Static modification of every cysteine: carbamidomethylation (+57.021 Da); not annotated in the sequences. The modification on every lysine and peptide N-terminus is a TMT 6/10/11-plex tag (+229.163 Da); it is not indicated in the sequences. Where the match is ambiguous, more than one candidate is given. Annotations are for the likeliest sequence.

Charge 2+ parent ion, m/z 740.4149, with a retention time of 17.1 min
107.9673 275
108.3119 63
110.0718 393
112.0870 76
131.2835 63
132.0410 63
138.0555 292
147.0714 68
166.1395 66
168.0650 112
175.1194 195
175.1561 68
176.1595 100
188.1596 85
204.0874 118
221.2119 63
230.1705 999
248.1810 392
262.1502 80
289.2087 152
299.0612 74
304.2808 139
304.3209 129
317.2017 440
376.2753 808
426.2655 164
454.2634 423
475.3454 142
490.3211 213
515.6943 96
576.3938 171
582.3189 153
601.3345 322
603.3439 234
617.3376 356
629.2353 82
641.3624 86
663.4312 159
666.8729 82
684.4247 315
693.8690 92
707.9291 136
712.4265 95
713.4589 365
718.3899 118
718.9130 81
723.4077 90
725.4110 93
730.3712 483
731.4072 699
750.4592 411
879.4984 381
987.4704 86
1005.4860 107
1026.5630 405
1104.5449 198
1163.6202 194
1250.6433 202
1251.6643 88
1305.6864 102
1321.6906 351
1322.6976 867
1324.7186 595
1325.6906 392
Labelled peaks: 110.0718 -> imm. H | 230.1705 -> whole tag | 289.2087 -> a1 | 317.2017 -> b1 | 376.2753 -> y1 | 426.2655 -> a2 | 454.2634 -> b2 | 475.3454 -> y2 | 576.3938 -> y3 | 582.3189 -> y8^2 | 601.3345 -> b3 | 663.4312 -> y4 | 730.3712 -> b4 | 731.4072 -> precursor-18^2 | 750.4592 -> y5 | 879.4984 -> y6 | 987.4704 -> b7-18 | 1005.4860 -> b7 | 1026.5630 -> y7 | 1104.5449 -> b8 | 1163.6202 -> y8
Likeliest peptide: SHFESSTVK
Match probability: 99%
Could also be: -
PTMs: only the fixed ones
Elemental formula: C60[13C]8H108N14[15N]2O20
Monoisotopic mass: 1478.8135 Da
Error: +1.2 ppm
Explained intensity: 49%
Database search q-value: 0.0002

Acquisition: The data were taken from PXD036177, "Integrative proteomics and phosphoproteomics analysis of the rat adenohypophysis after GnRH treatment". Sample from Rattus norvegicus. Sample details: material: adenohypophysis; multiplexed conditions: negative control and GnRH (gonadorelin) treated. Digestion was done with trypsin. The measurements used Q Exactive HF as the mass spectrometer and HCD for fragmentation.